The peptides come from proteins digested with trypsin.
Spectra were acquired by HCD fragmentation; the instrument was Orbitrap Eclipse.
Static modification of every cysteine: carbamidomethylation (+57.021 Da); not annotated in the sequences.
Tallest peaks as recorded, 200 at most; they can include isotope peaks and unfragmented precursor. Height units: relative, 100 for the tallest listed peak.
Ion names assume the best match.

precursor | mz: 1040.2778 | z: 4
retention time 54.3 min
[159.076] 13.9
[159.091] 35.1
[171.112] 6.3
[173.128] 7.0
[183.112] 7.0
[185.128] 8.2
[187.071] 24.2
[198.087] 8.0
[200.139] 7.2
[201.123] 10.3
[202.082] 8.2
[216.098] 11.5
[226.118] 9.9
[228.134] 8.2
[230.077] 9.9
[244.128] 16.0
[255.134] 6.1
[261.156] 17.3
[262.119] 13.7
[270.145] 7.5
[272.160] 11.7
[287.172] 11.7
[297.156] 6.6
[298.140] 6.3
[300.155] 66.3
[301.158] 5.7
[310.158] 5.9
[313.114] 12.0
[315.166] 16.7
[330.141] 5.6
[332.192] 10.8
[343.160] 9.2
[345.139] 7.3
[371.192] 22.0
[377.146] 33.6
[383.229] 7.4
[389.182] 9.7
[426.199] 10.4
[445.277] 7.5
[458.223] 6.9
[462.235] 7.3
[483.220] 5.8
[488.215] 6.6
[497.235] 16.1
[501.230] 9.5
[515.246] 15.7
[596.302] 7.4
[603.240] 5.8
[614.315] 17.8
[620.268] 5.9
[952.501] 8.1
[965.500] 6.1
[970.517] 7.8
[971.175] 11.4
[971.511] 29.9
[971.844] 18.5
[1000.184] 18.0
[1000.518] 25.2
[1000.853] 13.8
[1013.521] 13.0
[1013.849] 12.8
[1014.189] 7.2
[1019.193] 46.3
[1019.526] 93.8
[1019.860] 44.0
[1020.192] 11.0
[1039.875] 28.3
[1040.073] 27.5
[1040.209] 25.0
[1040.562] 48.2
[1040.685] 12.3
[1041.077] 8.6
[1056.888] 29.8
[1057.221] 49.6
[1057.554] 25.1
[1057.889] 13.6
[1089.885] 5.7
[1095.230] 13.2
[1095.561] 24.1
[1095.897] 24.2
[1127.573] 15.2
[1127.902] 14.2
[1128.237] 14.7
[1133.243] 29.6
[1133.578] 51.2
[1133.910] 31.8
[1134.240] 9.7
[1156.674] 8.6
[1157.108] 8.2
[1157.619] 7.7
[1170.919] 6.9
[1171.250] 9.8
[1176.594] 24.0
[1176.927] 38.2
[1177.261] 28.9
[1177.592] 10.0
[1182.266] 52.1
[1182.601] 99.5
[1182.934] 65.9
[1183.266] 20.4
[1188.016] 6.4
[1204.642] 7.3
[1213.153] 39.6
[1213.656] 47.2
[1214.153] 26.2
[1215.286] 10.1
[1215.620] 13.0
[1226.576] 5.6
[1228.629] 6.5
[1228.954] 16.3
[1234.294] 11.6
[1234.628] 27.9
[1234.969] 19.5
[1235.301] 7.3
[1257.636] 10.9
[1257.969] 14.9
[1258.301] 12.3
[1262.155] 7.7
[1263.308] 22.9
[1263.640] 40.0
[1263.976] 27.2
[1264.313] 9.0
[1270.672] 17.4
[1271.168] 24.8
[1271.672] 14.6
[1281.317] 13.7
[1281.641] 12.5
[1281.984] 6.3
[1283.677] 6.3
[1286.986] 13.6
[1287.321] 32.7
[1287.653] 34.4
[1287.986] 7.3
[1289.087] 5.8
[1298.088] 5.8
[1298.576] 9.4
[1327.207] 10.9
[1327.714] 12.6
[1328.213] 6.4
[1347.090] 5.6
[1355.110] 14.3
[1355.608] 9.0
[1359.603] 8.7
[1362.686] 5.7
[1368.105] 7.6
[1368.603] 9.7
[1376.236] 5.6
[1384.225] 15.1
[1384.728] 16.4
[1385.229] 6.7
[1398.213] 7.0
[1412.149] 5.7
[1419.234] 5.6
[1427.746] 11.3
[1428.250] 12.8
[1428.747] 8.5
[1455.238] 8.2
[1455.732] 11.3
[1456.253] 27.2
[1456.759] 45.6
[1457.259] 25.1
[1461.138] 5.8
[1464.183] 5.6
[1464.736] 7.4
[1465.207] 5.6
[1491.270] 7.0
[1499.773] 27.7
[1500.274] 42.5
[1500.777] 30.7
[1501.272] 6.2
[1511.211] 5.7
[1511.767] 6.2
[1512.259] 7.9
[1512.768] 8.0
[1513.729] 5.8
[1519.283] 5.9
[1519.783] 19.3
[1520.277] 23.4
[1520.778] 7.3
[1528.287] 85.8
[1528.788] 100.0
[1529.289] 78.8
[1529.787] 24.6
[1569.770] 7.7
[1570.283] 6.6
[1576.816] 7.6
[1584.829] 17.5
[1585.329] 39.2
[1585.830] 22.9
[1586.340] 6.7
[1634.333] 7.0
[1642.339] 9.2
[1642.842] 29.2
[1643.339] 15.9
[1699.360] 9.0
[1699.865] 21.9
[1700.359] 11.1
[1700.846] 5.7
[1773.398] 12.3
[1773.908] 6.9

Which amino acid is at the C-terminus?
Residue: lysine (K).

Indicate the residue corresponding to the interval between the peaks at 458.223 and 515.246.
The difference is 57.023, which corresponds to glycine (G), residue mass 57.021.

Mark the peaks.
a2+ at 159.076; int(LG) at 171.112; int(AI) at 185.128; b2+ at 187.071; int(ASG-H2O) at 198.087; int(NI-CO) at 200.139; int(SN) at 202.082; int(ASG) at 216.098; int(NI) at 228.134; int(ND) at 230.077; y2-NH3+ at 244.128; y2+ at 261.156; int(FN) at 262.119; a3+ at 272.160; b3+ at 300.155; b3+ iso1 at 301.158; y3-NH3+ at 315.166; y3+ at 332.192; int(NDL) at 343.160; b4+ at 371.192; int(FND) at 377.146; y4+ at 445.277; b5+ at 458.223; int(DLCV) at 488.215; b6-H2O+ at 497.235; b6+ at 515.246; b7-H2O+ at 596.302; b7+ at 614.315; y16++ at 970.517; y25+++ at 971.175; y25+++ iso1 at 971.511; y25+++ iso2 at 971.844; y26+++ at 1000.184; y26+++ iso1 at 1000.518; y26+++ iso2 at 1000.853; y27+++ at 1019.193; y27+++ iso1 at 1019.526; y27+++ iso2 at 1019.860; y27+++ iso3 at 1020.192; y28+++ at 1056.888; y28+++ iso1 at 1057.221; y28+++ iso2 at 1057.554; y28+++ iso3 at 1057.889; y29+++ at 1095.230; y29+++ iso1 at 1095.561; y29+++ iso2 at 1095.897; y30+++ at 1133.243; y30+++ iso1 at 1133.578; y30+++ iso2 at 1133.910; y30+++ iso3 at 1134.240; y31+++ at 1182.266; y31+++ iso1 at 1182.601; y31+++ iso2 at 1182.934; y31+++ iso3 at 1183.266; y20-NH3++ at 1204.642; y20++ at 1213.153; y20++ iso1 at 1213.656; y20++ iso2 at 1214.153; y32+++ at 1215.286; y32+++ iso1 at 1215.620; y33+++ at 1234.294; y33+++ iso1 at 1234.628; y33+++ iso2 at 1234.969; y33+++ iso3 at 1235.301; y21-NH3++ at 1262.155; y34+++ at 1263.308; y34+++ iso1 at 1263.640; y34+++ iso2 at 1263.976; y34+++ iso3 at 1264.313; y21++ at 1270.672; y21++ iso1 at 1271.168; y21++ iso2 at 1271.672; y10+ at 1283.677; y35+++ at 1286.986; y35+++ iso1 at 1287.321; y35+++ iso2 at 1287.653; y35+++ iso3 at 1287.986; y22++ at 1327.207; y22++ iso1 at 1327.714; y22++ iso2 at 1328.213; y23++ at 1384.225; y23++ iso1 at 1384.728; y23++ iso2 at 1385.229; y24-NH3++ at 1419.234; y24++ at 1427.746; y24++ iso1 at 1428.250; y24++ iso2 at 1428.747; y25++ at 1456.253; y25++ iso1 at 1456.759; y25++ iso2 at 1457.259; y26-NH3++ at 1491.270; y26++ at 1499.773; y26++ iso1 at 1500.274; y26++ iso2 at 1500.777; y26++ iso3 at 1501.272; y27-H2O++ at 1519.283; y27-NH3++ at 1519.783; y27-NH3++ iso1 at 1520.277; y27-NH3++ iso2 at 1520.778; y27++ at 1528.287; y27++ iso1 at 1528.788; y27++ iso2 at 1529.289; y27++ iso3 at 1529.787; y28++ at 1584.829; y28++ iso1 at 1585.329; y28++ iso2 at 1585.830; y28++ iso3 at 1586.340; y29++ at 1642.339; y29++ iso1 at 1642.842; y29++ iso2 at 1643.339; y30++ at 1699.360; y30++ iso1 at 1699.865; y30++ iso2 at 1700.359; y30++ iso3 at 1700.846

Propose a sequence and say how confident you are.
DAIASGVFNDLGSGSNIDLCVIRKGSVEYLRNYELANK
Assignment confidence: 0.99
Other contenders: none

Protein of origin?
Proteasome subunit beta (Prosbeta2, Q9VUJ1), residues 196 to 233.

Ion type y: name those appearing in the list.
y2, y3, y4, y10, y16, y20, y21, y22, y23, y24, y25, y26, y27, y28, y29, y30, y31, y32, y33, y34 and y35.